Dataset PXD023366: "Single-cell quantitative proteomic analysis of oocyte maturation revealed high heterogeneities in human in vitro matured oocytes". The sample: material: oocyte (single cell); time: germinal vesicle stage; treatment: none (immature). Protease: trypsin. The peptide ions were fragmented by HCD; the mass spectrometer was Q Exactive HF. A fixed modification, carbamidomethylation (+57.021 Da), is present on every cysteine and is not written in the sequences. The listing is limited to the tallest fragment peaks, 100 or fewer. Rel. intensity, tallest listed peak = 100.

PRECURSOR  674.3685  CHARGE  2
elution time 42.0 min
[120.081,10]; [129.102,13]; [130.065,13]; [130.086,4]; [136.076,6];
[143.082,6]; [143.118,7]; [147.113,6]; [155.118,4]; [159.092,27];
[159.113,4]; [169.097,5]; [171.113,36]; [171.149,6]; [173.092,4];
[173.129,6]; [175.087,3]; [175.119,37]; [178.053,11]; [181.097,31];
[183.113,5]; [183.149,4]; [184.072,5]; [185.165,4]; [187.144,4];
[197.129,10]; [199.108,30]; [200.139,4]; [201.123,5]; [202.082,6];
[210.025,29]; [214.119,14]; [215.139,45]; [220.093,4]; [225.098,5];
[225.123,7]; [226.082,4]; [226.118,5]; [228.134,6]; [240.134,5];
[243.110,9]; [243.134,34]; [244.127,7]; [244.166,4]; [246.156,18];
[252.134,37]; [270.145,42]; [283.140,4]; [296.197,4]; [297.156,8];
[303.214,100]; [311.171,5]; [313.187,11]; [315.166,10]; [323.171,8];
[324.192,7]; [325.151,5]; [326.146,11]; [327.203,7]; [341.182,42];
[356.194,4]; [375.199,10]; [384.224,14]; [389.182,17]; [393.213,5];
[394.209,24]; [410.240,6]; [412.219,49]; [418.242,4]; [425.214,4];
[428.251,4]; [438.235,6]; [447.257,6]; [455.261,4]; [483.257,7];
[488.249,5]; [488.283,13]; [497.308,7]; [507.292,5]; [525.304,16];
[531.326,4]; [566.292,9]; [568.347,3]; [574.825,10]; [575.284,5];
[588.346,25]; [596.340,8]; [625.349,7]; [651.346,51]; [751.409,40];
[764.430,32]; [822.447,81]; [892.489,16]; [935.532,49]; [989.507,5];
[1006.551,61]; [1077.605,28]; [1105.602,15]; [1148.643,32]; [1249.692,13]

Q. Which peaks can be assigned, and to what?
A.
mz,ion
175.119,y1
246.156,y2
375.199,y3
488.283,y4
651.346,y5
764.430,y6
892.489,y7
1105.602,y9
243.134,b2
989.507,y8-NH3
225.123,b2-H2O
324.192,b3-H2O
438.235,b4-H2O
566.292,b5-H2O
215.139,a2
327.203,int LVN
356.194,int NQI
455.261,int LVNQ
136.076,imm. Y

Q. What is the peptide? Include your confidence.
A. ELVNQIYLEAR
How sure: 0.99
Close rivals: none close

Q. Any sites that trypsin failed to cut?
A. None.

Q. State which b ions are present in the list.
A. b2.

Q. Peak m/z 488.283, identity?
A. Ion: y4. m/z: 488.283. Corresponds to the last 4 residues (LEAR), charge 1+.

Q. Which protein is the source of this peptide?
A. Probable ATP-dependent RNA helicase DDX4 (DDX4, Q9NQI0), residues 376 to 386.